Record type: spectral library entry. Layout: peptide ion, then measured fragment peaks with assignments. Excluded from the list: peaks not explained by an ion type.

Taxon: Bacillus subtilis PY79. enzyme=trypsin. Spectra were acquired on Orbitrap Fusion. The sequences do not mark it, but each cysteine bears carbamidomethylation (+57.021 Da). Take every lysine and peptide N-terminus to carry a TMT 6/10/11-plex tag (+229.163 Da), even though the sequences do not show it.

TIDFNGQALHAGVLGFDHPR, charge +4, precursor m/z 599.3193
110.072 <360> <imm. H>
120.081 <539> <imm. F>
175.119 <126> <y1>
209.104 <99> <int. HA>
230.171 <135> <intact tag>
255.146 <62> <y2-17>
272.173 <269> <y2>
322.188 <63> <int. ALH>
331.219 <163> <b1>
409.232 <595> <y3>
416.308 <63> <a2>
444.303 <218> <b2>
524.259 <172> <y4>
559.331 <1000> <b3>
671.328 <132> <y5>
706.400 <221> <b4>
728.356 <444> <y6>
841.434 <255> <y7>
997.523 <334> <y9>
1068.561 <343> <y10>
1205.619 <267> <y11>
1437.731 <66> <b12-17>
1574.822 <53> <y15>
Estimated confidence: 0.99